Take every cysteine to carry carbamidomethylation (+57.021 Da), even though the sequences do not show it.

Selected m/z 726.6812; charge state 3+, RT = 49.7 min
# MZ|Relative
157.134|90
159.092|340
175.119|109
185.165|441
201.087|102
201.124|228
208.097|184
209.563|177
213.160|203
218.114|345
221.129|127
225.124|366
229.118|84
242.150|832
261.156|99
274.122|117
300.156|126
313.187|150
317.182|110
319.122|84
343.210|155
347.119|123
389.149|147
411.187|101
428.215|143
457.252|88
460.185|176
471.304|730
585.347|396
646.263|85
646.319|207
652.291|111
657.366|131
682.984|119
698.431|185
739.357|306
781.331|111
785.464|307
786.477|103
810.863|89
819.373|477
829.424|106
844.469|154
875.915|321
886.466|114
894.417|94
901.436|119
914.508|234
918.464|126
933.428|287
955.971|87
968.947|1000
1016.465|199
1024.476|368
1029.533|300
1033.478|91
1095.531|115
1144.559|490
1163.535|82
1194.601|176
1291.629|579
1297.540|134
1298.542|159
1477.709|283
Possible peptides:
* LQADLCWFDDESLNPARK (0.99)
Mods: only the fixed ones; Formula: C95H144N26O31S; Error: +0.3 ppm; Intensity explained: 66%; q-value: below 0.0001; Measured neutral mass: 2177.022 Da; Residues the ladder does not order: L1-Q2, P15-R17
Explained peaks: 471.304 y4; 585.347 y5; 698.431 y6; 785.464 y7; 914.508 y8; 1029.533 y9; 1144.559 y10; 1291.629 y11; 646.319 y11 2+; 1477.709 y12; 739.357 y12 2+; 819.373 y13 2+; 875.915 y14 2+; 933.428 y15 2+; 968.947 y16 2+; 242.150 b2; 313.187 b3; 428.215 b4; 1016.465 b17 2+; 810.863 y13-NH3 2+; 225.124 b2-NH3; 411.187 b4-NH3; 201.124 int. SL; 229.118 int. DL; 274.122 int. LC; 300.156 int. ADL; 319.122 int. CW-CO; 347.119 int. CW; 389.149 int. DLC; 460.185 int. ADLC; 159.092 imm(W)

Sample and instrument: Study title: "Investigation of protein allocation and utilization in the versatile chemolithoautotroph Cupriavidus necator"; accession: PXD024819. The sample was taken from Cupriavidus necator H16. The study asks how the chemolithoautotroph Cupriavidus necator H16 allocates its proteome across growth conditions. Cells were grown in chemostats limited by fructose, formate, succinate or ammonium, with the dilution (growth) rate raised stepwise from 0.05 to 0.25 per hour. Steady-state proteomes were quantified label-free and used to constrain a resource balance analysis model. Recorded for this sample: strain: H16 (DSM 428); genome: GCA_000009285.2; material: whole cells; setting: chemostat steady state; medium: minimal medium, ammonium limitation (fructose carbon source); dilution rate: 0.25 per hour. For digestion, trypsin was used. Setup: Q Exactive HF, HCD.